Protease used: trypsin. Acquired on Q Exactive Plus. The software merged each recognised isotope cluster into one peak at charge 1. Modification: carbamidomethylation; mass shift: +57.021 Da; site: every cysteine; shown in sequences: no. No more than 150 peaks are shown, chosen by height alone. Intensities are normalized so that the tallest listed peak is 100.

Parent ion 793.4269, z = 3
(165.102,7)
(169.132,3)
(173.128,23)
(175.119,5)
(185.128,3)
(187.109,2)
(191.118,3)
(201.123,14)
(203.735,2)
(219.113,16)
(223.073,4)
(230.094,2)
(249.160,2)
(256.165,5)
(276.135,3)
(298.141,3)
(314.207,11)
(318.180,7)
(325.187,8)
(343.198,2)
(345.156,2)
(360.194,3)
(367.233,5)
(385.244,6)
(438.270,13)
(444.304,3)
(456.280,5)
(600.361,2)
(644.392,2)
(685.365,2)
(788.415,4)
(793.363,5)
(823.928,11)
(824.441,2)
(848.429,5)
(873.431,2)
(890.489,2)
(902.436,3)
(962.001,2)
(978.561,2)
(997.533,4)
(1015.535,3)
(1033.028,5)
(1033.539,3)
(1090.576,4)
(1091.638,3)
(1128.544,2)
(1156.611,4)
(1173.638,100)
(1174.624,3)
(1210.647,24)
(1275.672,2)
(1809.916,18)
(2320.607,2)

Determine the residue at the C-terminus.
Residue: arginine (R).

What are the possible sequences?
SILAAIYASSLDPSVPAYDRLR 99%

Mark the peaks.
175.119 -> y(1) | 444.304 -> y(3) | 1173.638 -> y(10) | 788.415 -> y(14)++ | 823.928 -> y(15)++ | 1809.916 -> y(16) | 962.001 -> y(17)++ | 1033.028 -> y(19)++ | 201.123 -> b(2) | 314.207 -> b(3) | 385.244 -> b(4) | 456.280 -> b(5) | 890.489 -> b(9) | 1156.611 -> y(10)-NH3 | 367.233 -> b(4)-H2O | 438.270 -> b(5)-H2O | 173.128 -> a(2) | 185.128 -> internal LA | 187.109 -> internal SV | 256.165 -> internal LAA